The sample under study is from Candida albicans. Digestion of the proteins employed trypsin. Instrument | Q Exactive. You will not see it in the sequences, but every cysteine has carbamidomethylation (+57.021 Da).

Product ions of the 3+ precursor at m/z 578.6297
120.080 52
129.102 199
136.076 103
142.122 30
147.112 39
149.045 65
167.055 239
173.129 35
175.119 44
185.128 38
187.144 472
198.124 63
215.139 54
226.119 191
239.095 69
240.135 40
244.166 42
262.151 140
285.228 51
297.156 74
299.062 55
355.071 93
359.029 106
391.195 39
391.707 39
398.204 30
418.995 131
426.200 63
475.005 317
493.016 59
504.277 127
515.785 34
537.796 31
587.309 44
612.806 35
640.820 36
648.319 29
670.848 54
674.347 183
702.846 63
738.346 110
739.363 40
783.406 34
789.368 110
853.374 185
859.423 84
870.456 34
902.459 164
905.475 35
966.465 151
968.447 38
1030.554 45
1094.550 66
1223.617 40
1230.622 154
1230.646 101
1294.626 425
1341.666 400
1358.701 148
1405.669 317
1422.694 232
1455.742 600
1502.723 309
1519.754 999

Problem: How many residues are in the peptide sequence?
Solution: Residue count: 15.

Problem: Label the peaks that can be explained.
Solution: [(175.119, "y1 +R"), (262.151, "y2 +S"), (391.195, "y3 +E"), (504.277, "y4 +L"), (738.346, "y6 +SM(ox)"), (853.374, "y7 +D"), (966.465, "y8 +L"), (1094.550, "y9 +K"), (1223.617, "y10 +E"), (1294.626, "y11 +A"), (1422.694, "y12 +Q"), (1519.754, "y13 +P"), (215.139, "b2 +TI"), (1230.622, "b11"), (674.347, "y6-CH4SO"), (902.459, "y8-CH4SO"), (1030.554, "y9-CH4SO"), (1358.701, "y12-CH4SO"), (1405.669, "y12-NH3"), (702.846, "y12-H2O++"), (1455.742, "y13-CH4SO"), (1502.723, "y13-NH3"), (187.144, "a2"), (198.124, "int. PQ-CO"), (226.119, "int. PQ"), (297.156, "int. PQA"), (426.200, "int. PQAE")]

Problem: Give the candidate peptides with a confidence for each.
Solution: TIPQAEKLDSM(ox)LESR
Confidence in the match: secure